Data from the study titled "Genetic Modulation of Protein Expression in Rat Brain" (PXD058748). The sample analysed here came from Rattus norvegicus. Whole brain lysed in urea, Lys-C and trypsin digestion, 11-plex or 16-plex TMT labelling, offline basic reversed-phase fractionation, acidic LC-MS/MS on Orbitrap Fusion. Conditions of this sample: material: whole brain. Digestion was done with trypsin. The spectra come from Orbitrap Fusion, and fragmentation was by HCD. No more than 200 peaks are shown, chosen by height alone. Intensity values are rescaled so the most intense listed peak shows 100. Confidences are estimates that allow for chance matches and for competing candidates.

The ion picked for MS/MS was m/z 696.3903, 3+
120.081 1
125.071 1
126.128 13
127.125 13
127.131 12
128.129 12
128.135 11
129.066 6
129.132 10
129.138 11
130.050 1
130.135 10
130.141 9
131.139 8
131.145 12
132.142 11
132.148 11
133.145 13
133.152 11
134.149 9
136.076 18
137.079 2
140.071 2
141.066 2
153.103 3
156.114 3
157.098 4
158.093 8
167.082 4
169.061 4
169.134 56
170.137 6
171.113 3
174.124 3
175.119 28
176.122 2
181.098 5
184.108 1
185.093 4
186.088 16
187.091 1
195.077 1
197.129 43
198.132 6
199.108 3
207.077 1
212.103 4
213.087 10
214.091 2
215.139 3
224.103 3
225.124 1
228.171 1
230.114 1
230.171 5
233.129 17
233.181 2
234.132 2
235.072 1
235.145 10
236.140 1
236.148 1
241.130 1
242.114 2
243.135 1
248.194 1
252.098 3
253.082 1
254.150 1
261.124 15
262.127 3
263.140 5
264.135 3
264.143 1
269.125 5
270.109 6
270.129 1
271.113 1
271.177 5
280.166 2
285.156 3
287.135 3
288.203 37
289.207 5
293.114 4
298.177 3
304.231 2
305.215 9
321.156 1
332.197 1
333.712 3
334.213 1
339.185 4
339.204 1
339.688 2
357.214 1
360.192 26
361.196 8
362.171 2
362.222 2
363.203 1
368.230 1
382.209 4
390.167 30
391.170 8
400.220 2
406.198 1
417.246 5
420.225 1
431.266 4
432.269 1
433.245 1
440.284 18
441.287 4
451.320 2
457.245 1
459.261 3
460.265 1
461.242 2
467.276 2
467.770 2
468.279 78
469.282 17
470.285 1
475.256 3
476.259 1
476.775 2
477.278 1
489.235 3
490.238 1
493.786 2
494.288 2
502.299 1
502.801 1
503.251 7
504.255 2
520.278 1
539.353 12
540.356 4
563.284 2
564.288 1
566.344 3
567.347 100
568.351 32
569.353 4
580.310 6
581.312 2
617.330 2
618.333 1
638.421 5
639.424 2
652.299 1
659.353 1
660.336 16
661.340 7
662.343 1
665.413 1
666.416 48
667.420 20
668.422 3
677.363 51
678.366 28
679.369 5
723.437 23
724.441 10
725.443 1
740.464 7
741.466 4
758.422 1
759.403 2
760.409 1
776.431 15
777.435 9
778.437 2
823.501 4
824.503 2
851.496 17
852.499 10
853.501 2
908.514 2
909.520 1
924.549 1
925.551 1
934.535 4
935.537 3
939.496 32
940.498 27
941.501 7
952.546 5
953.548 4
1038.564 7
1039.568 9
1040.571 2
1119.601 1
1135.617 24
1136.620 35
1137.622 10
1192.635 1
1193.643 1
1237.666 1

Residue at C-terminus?
It is arginine (R).

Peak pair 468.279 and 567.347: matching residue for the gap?
The residue mass of valine (V) is 99.068, which matches the gap of 99.068.

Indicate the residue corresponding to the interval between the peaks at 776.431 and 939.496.
With a residue mass of 163.063, tyrosine (Y) matches the gap of 163.065.

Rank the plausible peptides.
(+304.21)-YVVGQTPVYVPYEIR
Confidence: firm

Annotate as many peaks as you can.
175.119 = y1, 288.203 = y2, 417.246 = y3, 580.310 = y4, 677.363 = y5, 339.185 = y5^2, 776.431 = y6, 939.496 = y7, 1038.564 = y8, 1135.617 = y9, 468.279 = b1, 567.347 = b2, 666.416 = b3, 723.437 = b4, 851.496 = b5, 952.546 = b6, 158.093 = y1-17, 271.177 = y2-17, 400.220 = y3-17, 563.284 = y4-17, 659.353 = y5-18, 660.336 = y5-17, 758.422 = y6-18, 759.403 = y6-17, 461.242 = y7-18^2, 934.535 = b6-18, 440.284 = a1, 539.353 = a2, 638.421 = a3, 823.501 = a5, 924.549 = a6, 157.098 = int VG, 169.134 = int PV-28, 171.113 = int TP-28, 181.098 = int TP-18, 186.088 = int GQ, 197.129 = int PV, 199.108 = int TP, 212.103 = int QT-18, 215.139 = int EI-28, 225.124 = int EI-18, 230.114 = int QT, 233.129 = int PY-28, 235.145 = int VY-28, 243.135 = int EI, 261.124 = int PY, 263.140 = int VY, 269.125 = int GQT-18, 280.166 = int TPV-18, 285.156 = int VGQ, 287.135 = int GQT, 293.114 = int YE, 298.177 = int TPV, 360.192 = int PVY, 390.167 = int PYE, 406.198 = int YEI, 459.261 = int PVYV, 489.235 = int VPYE, 503.251 = int PYEI, 136.076 = Imm-Y, 305.215 = cleaved tag, 126.128 = reporter ion, 127.125 = reporter ion, 127.131 = reporter ion, 128.129 = reporter ion, 128.135 = reporter ion, 129.132 = reporter ion, 129.138 = reporter ion, 130.135 = reporter ion, 130.141 = reporter ion, 131.139 = reporter ion, 131.145 = reporter ion, 132.142 = reporter ion, 132.148 = reporter ion, 133.145 = reporter ion, 133.152 = reporter ion, 134.149 = reporter ion, 137.079 = Imm-Y 13C, 170.137 = int PV-28 13C, 176.122 = y1 13C, 187.091 = int GQ 13C, 198.132 = int PV 13C, 234.132 = int PY-28 13C, 236.148 = int VY-28 13C, 262.127 = int PY 13C, 264.143 = int VY 13C, 270.129 = int GQT-18 13C, 289.207 = y2 13C, 339.688 = y5^2 13C, 361.196 = int PVY 13C, 391.170 = int PYE 13C, 441.287 = a1 13C, 460.265 = int PVYV 13C, 469.282 = b1 13C, 470.285 = b1 13C2, 490.238 = int VPYE 13C, 504.255 = int PYEI 13C, 540.356 = a2 13C, 564.288 = y4-17 13C, 568.351 = b2 13C, 569.353 = b2 13C2, 581.312 = y4 13C, 639.424 = a3 13C, 661.340 = y5-17 13C, 662.343 = y5-17 13C2, 667.420 = b3 13C, 668.422 = b3 13C2, 678.366 = y5 13C, 679.369 = y5 13C2, 724.441 = b4 13C, 725.443 = b4 13C2, 760.409 = y6-17 13C, 777.435 = y6 13C, 778.437 = y6 13C2, 824.503 = a5 13C, 852.499 = b5 13C, 853.501 = b5 13C2, 925.551 = a6 13C, 935.537 = b6-18 13C, 940.498 = y7 13C, 941.501 = y7 13C2, 953.548 = b6 13C, 1039.568 = y8 13C, 1040.571 = y8 13C2

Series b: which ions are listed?
b1, b2, b3, b4, b5 and b6.

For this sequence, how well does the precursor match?
Theory gives m/z 696.3881; the error is then +3.2 ppm.